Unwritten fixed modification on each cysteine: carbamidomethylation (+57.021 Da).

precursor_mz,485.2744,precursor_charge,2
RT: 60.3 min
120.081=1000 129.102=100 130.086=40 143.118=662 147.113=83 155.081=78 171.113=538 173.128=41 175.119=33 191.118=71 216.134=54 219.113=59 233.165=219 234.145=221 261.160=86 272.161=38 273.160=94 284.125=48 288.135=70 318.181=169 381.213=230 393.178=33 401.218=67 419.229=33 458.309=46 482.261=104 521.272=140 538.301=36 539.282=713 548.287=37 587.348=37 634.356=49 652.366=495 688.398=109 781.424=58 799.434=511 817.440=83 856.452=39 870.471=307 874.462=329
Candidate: VAFLGTFSK (99%)
Modified residues: none
Chemical formula: C47H72N10O12
Precursor mass error: +1.2 ppm
Explained intensity: 84%
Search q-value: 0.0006
Stretches of unproven order: none
What each peak is: immonium F (120.08), y1-H2O (129.10), y1-NH3 (130.09), a2 (143.12), y1 (147.11), b2 (171.11), internal AF-CO (191.12), y2-H2O (216.13), internal AF (219.11), internal FL-CO (233.17), y2 (234.15), internal FL (261.16), internal LGT (272.16), b3 (318.18), y3 (381.21), internal GTFS (393.18), internal FLGT (419.23), y4 (482.26), y5-H2O (521.27), y5 (539.28), y6-H2O (634.36), y6 (652.37), y7-H2O (781.42), y7 (799.43), y8 (870.47)

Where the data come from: The proteins were cleaved with trypsin. Acquisition details: instrument Orbitrap Exploris 480, fragmentation HCD.